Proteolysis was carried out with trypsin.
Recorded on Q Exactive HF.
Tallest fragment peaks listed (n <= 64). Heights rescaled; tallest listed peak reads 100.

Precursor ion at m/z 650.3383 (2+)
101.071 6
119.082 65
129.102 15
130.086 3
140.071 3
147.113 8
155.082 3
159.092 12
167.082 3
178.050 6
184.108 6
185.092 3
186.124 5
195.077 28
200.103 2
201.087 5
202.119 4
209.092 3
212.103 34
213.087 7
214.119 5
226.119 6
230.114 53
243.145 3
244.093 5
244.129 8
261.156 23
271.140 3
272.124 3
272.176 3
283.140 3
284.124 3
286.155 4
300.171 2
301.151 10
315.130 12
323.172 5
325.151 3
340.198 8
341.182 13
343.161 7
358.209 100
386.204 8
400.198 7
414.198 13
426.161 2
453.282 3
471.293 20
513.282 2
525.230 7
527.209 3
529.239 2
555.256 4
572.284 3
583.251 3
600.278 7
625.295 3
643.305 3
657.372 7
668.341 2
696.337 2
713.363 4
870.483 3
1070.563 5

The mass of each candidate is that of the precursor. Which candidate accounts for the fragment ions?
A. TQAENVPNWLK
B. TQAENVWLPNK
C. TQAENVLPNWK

B (TQAENVWLPNK). b and y ions matched in the spectrum: 7 for A, 10 for B and 7 for C.

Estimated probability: 99%
Matched peaks: 147.113 y1 | 261.156 y2 | 358.209 y3 | 471.293 y4 | 657.372 y5 | 870.483 y7 | 1070.563 y9 | 230.114 b2 | 301.151 b3 | 643.305 b6 | 129.102 y1-H2O | 130.086 y1-NH3 | 243.145 y2-H2O | 244.129 y2-NH3 | 340.198 y3-H2O | 341.182 y3-NH3 | 453.282 y4-H2O | 212.103 b2-H2O | 213.087 b2-NH3 | 283.140 b3-H2O | 284.124 b3-NH3 | 527.209 b5-NH3 | 625.295 b6-H2O | 202.119 a2 | 186.124 NV-CO internal | 200.103 QA internal | 201.087 AE internal | 214.119 NV internal | 244.093 EN internal | 272.176 WL-CO internal | 286.155 VW internal | 300.171 WL internal | 315.130 AEN internal | 325.151 ENV-H2O internal | 343.161 ENV internal | 400.198 NVW internal | 414.198 AENV internal | 513.282 NVWL internal | 529.239 ENVW internal | 101.071 immonium Q | 159.092 immonium W